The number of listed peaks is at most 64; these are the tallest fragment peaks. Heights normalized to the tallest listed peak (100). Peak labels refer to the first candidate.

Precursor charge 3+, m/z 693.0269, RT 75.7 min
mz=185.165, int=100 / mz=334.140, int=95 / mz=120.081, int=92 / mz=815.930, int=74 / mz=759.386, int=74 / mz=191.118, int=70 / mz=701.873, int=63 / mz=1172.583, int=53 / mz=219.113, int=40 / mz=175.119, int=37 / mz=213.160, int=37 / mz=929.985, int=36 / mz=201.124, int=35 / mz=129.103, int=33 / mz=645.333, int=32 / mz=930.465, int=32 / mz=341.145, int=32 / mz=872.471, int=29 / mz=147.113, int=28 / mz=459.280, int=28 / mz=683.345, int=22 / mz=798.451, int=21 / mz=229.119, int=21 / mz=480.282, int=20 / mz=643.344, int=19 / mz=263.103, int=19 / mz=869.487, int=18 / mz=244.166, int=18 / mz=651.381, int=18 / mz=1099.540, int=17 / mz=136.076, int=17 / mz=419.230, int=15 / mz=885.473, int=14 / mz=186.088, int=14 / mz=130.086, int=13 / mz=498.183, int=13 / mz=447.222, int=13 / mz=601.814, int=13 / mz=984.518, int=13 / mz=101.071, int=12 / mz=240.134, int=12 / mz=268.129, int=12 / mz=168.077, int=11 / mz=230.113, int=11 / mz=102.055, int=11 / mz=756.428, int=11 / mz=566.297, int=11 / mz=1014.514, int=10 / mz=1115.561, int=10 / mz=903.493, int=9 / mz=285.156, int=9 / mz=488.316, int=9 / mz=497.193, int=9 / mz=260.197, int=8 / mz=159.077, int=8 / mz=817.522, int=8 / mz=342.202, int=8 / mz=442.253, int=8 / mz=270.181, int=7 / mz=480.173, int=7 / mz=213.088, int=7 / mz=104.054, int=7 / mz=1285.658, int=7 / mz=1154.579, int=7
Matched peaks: 175.12 = y1 +R, 459.28 = y3 +QR, 566.30 = y10^2+, 601.81 = y11^2+ +A, 645.33 = y12^2+ +S, 701.87 = y13^2+ +L, 759.39 = y14^2+ +D, 815.93 = y15^2+ +I, 872.47 = y16^2+ +I, 929.99 = y17^2+ +D, 219.11 = b2 +AF, 334.14 = b3 +D, 447.22 = b4 +I, 442.25 = y3-17, 191.12 = a2, 419.23 = a4, 159.08 = internal SA, 186.09 = internal GQ, 201.12 = internal LS, 229.12 = internal DI, 263.10 = internal FD, 342.20 = internal DII, 101.07 = Imm-Q, 120.08 = Imm-F
Plausible peptides:
1) AFDIIDLSAGGQLTTDQRR (99%)
Formula: C88H145N27O31; Monoisotopic mass: 2076.0600 Da; Matched intensity: 54%; Observed mass: 2076.059 Da; Residues the ladder does not order: A1-F2, G10-D16, Q17-R18

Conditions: The origin of the sample is Homo sapiens. Note that fragmentation was by HCD.